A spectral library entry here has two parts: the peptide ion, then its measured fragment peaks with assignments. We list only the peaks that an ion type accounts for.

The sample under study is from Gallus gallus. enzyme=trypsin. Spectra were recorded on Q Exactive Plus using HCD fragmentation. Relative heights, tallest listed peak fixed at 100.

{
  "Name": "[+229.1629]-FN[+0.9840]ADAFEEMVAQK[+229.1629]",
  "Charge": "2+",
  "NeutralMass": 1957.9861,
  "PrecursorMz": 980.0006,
  "x": [230.169,349.243,376.272,377.236,492.263,504.333,575.367,674.429,678.325,749.355,934.519,1154.519,1281.643,1285.529,1384.603,1467.736],
  "intensity": [46,13,24,22,100,22,21,9,31,10,8,9,22,8,10,32],
  "assignment": ["whole tag","a1","y1","b1","b2","y2","y3","y4","b4","b5","y6","b8","y9","b9","b10","y11"]
}
Conf.: 0.99

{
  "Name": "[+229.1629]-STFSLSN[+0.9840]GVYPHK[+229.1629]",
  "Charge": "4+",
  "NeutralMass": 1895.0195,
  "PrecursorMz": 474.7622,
  "x": [110.071,120.081,136.075,230.170,235.120,257.170,260.087,272.123,305.696,317.202,359.154,376.275,387.227,390.253,418.249,465.273,513.334,522.786,537.322,565.317,566.306,610.386,624.354,634.337,652.348,765.430,773.443],
  "intensity": [25,72,35,48,10,70,13,12,75,17,10,73,25,8,50,18,46,13,21,47,22,100,17,54,74,7,10],
  "assignment": ["imm(H)","imm(F)","imm(Y)","whole tag","int(PH)","y2^2","int(SN[+0.9840]G)","int(N[+0.9840]GV)","y3^2","b1","int(SN[+0.9840]GV)","y1","y4^2","a2","b2","y6^2","y2","y7^2","a3","b3","y8^2","y3","a4","b4-18","b4","b5","y4"]
}
Conf.: 0.99

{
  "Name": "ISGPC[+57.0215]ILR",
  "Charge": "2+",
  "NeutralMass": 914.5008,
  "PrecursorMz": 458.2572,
  "x": [133.043,145.061,155.081,158.092,173.128,175.119,183.113,201.123,230.096,240.134,258.090,271.176,288.202,315.112,329.688,358.199,371.174,401.287,402.143,561.317,658.369,698.365,715.391,784.412,785.396,802.422],
  "intensity": [7,3,8,3,23,27,4,10,3,4,8,3,13,12,43,8,4,18,5,38,22,6,55,7,5,100],
  "assignment": ["imm(C(cam))","int(SG)","int(GP)","y1-17","a2","y1","b2-18","b2","int(PC[+57.0215]-28)","b3-18","int(PC[+57.0215])","y2-17","y2","int(GPC[+57.0215])","y5^2","y6^2","int(PC[+57.0215]I)","y3","int(SGPC[+57.0215])","y4","y5","y6-17","y6","y7-18","y7-17","y7"]
}
Conf.: 0.99

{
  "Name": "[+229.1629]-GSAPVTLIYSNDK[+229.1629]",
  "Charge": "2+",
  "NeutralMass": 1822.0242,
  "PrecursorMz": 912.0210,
  "x": [136.076,230.170,287.191,346.228,374.222,376.275,417.265,445.259,491.302,605.344,613.386,641.378,692.376,742.427,903.015,968.585,1131.652,1182.643,1378.774,1447.764,1448.762],
  "intensity": [6,100,10,13,34,69,30,52,7,11,12,19,22,25,6,22,8,9,18,9,11],
  "assignment": ["imm(Y)","whole tag","b1","a2","b2","y1","a3","b3","y2","y3","a5","b5","y4","b6","parent-18^2","b8","b9","y8","y10","b12","b12 M+1"]
}
Conf.: 0.99